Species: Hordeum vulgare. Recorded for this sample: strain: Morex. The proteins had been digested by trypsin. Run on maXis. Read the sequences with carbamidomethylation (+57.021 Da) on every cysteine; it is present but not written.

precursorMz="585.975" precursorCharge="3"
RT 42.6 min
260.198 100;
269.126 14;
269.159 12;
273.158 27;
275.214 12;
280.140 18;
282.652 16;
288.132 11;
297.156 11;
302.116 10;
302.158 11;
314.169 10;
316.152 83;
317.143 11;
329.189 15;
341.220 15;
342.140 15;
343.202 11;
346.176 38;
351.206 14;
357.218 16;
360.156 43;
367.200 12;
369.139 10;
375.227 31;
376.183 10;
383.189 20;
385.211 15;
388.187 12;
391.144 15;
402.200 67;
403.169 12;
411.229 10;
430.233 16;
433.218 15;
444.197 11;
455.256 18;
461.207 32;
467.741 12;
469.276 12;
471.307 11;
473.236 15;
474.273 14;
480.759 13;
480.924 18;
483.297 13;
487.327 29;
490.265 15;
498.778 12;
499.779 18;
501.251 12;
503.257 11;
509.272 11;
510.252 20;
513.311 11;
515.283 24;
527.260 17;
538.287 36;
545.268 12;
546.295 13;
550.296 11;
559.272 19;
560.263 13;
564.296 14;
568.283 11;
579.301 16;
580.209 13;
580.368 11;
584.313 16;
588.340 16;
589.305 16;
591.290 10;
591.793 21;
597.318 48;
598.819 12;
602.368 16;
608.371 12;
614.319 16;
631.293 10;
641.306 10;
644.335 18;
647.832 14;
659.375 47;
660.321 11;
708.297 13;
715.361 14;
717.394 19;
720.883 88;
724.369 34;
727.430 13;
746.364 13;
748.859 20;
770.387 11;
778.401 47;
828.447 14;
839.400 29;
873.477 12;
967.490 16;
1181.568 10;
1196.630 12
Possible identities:
* TVDPFTKKDWYDIK (very high, 99%)
Mods: none
Matched intensity: 38%
Bonds covered: 9 of 13
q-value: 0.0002
Order not shown by the fragments: T1-V2, P4-F5, T6-K7, I13-K14
Annotated peaks: {"260.198": "y2", "316.152": "b3", "346.176": "internal PFT", "357.218": "y3-H2O", "360.156": "internal DPF", "375.227": "y3", "461.207": "internal DPFT", "474.273": "internal PFTK", "480.924": "y11+++", "538.287": "y4", "560.263": "b5", "580.209": "internal DWYD", "598.819": "y9++", "602.368": "internal PFTKK", "717.394": "internal PFTKKD", "720.883": "y11++", "724.369": "y5", "748.859": "b12++", "778.401": "y12++", "839.400": "y6", "967.490": "y7", "1196.630": "y9"}